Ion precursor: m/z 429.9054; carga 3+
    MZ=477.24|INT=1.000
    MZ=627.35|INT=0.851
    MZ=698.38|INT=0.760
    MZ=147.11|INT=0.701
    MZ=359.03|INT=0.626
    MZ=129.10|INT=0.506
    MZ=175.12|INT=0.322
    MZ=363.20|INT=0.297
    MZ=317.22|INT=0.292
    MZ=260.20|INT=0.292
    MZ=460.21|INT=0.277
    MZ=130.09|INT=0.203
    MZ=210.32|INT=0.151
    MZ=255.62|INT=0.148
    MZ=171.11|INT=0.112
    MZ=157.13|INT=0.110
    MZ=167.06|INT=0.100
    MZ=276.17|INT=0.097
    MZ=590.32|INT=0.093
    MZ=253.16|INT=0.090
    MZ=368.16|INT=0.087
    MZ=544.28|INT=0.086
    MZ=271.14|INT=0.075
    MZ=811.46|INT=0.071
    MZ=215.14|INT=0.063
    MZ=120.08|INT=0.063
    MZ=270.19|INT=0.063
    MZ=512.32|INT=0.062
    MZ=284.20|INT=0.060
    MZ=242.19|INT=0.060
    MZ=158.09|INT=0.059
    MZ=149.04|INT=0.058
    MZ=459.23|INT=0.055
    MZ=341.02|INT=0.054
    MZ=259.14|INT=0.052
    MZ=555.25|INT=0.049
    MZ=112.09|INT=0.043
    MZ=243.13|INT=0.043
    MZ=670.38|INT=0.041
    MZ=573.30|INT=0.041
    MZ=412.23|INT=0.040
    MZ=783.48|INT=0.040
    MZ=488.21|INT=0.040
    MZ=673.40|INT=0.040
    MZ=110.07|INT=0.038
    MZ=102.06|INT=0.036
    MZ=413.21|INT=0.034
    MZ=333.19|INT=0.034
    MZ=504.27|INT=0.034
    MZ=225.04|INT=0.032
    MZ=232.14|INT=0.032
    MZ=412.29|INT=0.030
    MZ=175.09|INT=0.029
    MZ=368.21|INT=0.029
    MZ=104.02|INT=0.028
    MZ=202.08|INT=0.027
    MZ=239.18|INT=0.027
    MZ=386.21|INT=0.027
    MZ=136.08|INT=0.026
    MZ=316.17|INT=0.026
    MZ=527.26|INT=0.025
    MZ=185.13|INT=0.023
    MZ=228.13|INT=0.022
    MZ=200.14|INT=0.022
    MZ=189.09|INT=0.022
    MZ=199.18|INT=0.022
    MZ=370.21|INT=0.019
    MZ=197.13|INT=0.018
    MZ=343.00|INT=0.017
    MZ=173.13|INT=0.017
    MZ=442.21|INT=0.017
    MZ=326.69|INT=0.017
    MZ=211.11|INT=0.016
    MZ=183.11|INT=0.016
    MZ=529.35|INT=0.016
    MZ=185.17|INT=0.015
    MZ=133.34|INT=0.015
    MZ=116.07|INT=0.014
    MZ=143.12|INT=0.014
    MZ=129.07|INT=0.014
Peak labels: y(1) +R 175.12, y(2) +T 276.17, y(3) +S 363.20, y(4) +N 477.24, y(5) +L 590.32, b(2) +LR 270.19, b(4) +IE 512.32, b(5) +D 627.35, b(6) +A 698.38, b(7) +L 811.46, y(1)-NH3 158.09, y(2)-NH3 259.14, y(4)-H2O 459.23, y(4)-NH3 460.21, y(5)-NH3 573.30, b(2)-NH3 253.16, a(6) 670.38, a(7) 783.48, int. AL-CO 157.13, int. AL 185.13, int. ST 189.09, int. LN-CO 200.14, int. NS 202.08, int. IE-CO 215.14, int. LN 228.13, int. IE 243.13, imm. E 102.06, imm. R-NH3 112.09
Sequence: LRIEDALNSTR
ID confidence: 0.99
Not ruled out: none
Intensity explained: 51% | Bonds covered: 8 of 10 | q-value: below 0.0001 | Organism: Bacillus subtilis | Measured neutral mass: 1286.694 Da

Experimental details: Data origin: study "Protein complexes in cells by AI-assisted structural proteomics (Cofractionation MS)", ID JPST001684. Sample organism: Bacillus subtilis subsp. subtilis str. 168. Recorded for this sample: strain: 168. The digestion used trypsin. These spectra were measured on Q Exactive.